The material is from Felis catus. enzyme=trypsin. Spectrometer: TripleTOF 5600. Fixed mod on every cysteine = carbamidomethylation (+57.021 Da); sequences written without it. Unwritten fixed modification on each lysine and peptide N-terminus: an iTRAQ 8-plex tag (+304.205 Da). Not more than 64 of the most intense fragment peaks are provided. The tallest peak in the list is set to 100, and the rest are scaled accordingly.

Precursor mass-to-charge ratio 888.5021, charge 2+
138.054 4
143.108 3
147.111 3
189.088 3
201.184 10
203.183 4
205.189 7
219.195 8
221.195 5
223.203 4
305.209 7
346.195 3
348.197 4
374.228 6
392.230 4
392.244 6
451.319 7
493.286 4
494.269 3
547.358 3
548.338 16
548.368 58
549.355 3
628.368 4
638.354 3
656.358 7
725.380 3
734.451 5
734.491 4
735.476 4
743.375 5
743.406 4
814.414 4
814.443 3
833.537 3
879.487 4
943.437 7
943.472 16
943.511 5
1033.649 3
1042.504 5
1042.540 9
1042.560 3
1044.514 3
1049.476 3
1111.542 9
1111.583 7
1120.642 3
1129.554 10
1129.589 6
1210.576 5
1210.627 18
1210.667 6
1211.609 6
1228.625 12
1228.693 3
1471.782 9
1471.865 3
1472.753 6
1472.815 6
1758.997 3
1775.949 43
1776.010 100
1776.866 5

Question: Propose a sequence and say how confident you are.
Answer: STYSAEVSVPK
Posterior probability: 0.99

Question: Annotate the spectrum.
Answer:
305.209	whole tag
392.244	b1+
451.319	y1+
493.286	b2+
548.368	y2+
628.368	a3+
638.354	b3-H2O+
656.358	b3+
725.380	b4-H2O+
743.375	b4+
814.414	b5+
833.537	y5+
879.487	parent-H2O++
943.472	b6+
1042.540	b7+
1111.542	b8-H2O+
1120.642	y8+
1129.554	b8+
1210.627	b9-H2O+
1228.625	b9+

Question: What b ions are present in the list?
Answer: b1, b2, b3, b4, b5, b6, b7, b8 and b9.

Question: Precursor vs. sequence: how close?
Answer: Theoretical m/z = 888.5036, thus error = -1.7 ppm.

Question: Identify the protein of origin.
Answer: Leukotriene A(4) hydrolase (LTA4H, A0ABI7XWI5), residues 155 to 165.